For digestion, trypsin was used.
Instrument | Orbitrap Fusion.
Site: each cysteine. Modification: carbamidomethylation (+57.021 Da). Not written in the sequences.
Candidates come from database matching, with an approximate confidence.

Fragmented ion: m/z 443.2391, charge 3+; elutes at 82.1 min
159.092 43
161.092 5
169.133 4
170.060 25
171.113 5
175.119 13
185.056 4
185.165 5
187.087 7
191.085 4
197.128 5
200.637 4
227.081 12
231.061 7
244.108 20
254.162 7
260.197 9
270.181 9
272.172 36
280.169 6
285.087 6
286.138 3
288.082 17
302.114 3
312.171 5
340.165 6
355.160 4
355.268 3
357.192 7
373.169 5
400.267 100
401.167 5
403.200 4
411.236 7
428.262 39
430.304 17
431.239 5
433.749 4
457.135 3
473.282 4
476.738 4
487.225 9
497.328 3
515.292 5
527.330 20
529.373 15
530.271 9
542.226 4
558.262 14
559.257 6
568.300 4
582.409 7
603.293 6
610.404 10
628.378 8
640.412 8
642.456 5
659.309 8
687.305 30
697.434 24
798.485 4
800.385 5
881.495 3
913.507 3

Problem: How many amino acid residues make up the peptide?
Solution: 11 residues long.

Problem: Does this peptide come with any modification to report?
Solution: The answer is no.

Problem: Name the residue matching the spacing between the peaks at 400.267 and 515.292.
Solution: Observed 115.025, residue mass 115.027, matched to aspartate (D).

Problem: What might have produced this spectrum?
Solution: LWDDGIIDPRK, firm

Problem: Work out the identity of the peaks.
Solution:
159.092  imm. W
200.637  y3++
272.172  a2
286.138  internal-DGI
288.082  internal-DDG
400.267  y3
401.167  internal-DDGI
515.292  y4
628.378  y5
798.485  y7
913.507  y8
Probably co-isolated: TRDGGAEIVGLLK, charge 3, m/z 443.59; its peaks: y2 260.197, y4 430.304, b5 487.225, y5 529.373, b6 558.262, y6 642.456, b7 687.305, b8 800.385